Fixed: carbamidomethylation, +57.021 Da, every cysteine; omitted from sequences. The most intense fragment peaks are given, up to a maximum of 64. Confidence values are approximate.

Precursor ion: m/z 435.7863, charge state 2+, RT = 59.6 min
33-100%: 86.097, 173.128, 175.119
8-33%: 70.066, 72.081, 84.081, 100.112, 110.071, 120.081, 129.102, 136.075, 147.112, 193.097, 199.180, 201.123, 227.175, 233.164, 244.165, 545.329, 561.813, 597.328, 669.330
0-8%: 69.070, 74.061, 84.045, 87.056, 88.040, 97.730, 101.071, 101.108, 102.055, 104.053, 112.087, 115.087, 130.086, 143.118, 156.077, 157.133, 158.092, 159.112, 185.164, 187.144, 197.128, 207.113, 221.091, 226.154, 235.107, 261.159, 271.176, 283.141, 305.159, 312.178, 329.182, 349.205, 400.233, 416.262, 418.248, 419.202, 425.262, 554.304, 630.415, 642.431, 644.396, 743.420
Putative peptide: ILVPVTTK (0.95)
Theoretical neutral mass: 869.5586 Da; Share of listed intensity explained: 41%; Protein: Chaperone Ric-8B (Ric8b, Q80XE1); Observed mass: 869.558 Da; Residues the ladder does not order: P4-V5
Assigned peaks: 147.112: y1 | 349.205: y3 | 545.329: y5 | 644.396: y6 | 227.175: b2 | 129.102: y1-H2O | 130.086: y1-NH3 | 199.180: a2 | 70.066: imm P | 72.081: imm V | 74.061: imm T | 84.081: imm K-NH3 | 86.097: imm L/I | 101.108: imm K

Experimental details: Sample species: Mus musculus. The sample: material: whole brain; genotype: microglia-specific Grb2 knockout (Cx3cr1-Cre Grb2 fl/fl); health: hydrocephalus. Proteolytic enzyme: trypsin. Spectra were acquired by HCD fragmentation; the instrument was Q Exactive Plus.